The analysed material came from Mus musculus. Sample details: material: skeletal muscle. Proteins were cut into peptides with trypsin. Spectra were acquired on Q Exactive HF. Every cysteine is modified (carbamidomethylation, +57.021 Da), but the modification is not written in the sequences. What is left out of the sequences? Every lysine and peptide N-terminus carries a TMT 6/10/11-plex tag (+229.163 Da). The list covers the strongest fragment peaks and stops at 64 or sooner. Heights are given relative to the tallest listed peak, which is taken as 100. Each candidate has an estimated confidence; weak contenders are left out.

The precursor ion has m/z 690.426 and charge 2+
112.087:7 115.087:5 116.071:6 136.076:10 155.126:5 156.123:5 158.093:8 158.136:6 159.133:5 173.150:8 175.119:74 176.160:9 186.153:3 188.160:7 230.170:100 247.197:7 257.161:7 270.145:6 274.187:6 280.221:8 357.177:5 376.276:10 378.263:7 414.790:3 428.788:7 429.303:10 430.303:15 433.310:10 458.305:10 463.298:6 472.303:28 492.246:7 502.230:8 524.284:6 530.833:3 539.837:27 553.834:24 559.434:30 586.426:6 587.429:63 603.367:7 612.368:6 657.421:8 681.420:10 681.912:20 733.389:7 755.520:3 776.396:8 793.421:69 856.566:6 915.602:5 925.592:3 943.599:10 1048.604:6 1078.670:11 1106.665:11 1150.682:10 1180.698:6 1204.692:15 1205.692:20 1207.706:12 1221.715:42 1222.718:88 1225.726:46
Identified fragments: 175.119 (y(1)) | 274.187 (y(2)) | 524.284 (y(4)) | 793.421 (y(7)) | 587.429 (b(1)) | 755.520 (b(3)) | 856.566 (b(4)) | 428.788 (b(4)^2) | 943.599 (b(5)) | 472.303 (b(5)^2) | 1106.665 (b(6)) | 553.834 (b(6)^2) | 603.367 (b(7)^2) | 158.093 (y(1)-NH3) | 257.161 (y(2)-NH3) | 776.396 (y(7)-NH3) | 925.592 (b(5)-H2O) | 463.298 (b(5)-H2O^2) | 559.434 (a(1)) | 915.602 (a(5)) | 1078.670 (a(6)) | 681.420 (precursor-H2O^2) | 681.912 (precursor-NH3^2) | 270.145 (internal-PAT) | 357.177 (internal-PATS) | 112.087 (imm R-NH3) | 136.076 (imm Y) | 230.170 (tag ion)
Peptide call: KPATSYVR
Estimated confidence: 0.99
Modified residues: only the fixed ones | Chemical formula: C57[13C]8H108N14[15N]2O16 | Calculated monoisotopic mass: 1378.8338 Da | Intensity explained: 55% | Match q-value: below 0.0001 | Protein: Large ribosomal subunit protein eL28 (Rpl28, P41105) | Protein's organism: Mus musculus